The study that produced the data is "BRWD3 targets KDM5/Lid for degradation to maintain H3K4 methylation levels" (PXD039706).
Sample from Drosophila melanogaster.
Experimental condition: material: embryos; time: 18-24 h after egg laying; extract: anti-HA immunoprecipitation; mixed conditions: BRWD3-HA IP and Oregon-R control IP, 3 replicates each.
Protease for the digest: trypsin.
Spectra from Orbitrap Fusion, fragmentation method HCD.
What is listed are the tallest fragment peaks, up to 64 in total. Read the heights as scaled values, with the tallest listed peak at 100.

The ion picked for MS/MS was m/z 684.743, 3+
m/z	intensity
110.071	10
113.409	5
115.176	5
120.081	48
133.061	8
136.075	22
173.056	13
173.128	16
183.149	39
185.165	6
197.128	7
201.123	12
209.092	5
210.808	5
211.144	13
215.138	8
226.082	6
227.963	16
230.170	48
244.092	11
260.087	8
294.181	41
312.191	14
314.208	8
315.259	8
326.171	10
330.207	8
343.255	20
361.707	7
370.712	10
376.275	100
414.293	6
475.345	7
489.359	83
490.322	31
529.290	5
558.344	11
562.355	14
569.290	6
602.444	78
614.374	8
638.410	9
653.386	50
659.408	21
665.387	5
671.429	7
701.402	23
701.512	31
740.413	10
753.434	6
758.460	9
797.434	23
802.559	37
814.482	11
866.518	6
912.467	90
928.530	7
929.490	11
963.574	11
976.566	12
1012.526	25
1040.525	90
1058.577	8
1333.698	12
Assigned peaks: 376.275 [y1+ +K[+229.1629]], 489.359 [y2+ +L], 602.444 [y3+ +I], 701.512 [y4+ +V], 802.559 [y5+ +T], 343.255 [b1+ +[+229.1629]-I], 490.322 [b2+ +F], 653.386 [b3+ +Y], 740.413 [b4+ +S], 797.434 [b5+ +G], 912.467 [b6+ +D], 1040.525 [b7+ +Q], 1333.698 [b10-H2O+], 315.259 [a1+], 1012.526 [a7+], 173.056 [int(GD)], 173.128 [int(TV-CO)], 183.149 [int(PL-CO)], 197.128 [int(LT-H2O)], 201.123 [int(TV)], 211.144 [int(PL)], 215.138 [int(LT)], 244.092 [int(DQ)], 260.087 [int(SGD)], 294.181 [int(PLT-H2O)], 312.191 [int(PLT)], 314.208 [int(LTV)], 120.081 [Imm-F], 136.075 [Imm-Y], 230.170 [intact tag]
Proposed sequence: [+229.1629]-IFYSGDQPLTVILK[+229.1629]
Confidence: 99%
Runners-up: -
Calculated monoisotopic mass: 2051.2073 Da
Share of listed intensity explained: 77%
Cleavages seen: 12 of 13
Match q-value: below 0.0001
Protein: Bent, isoform F (bt, D1YSG0)
Location: 7369-7382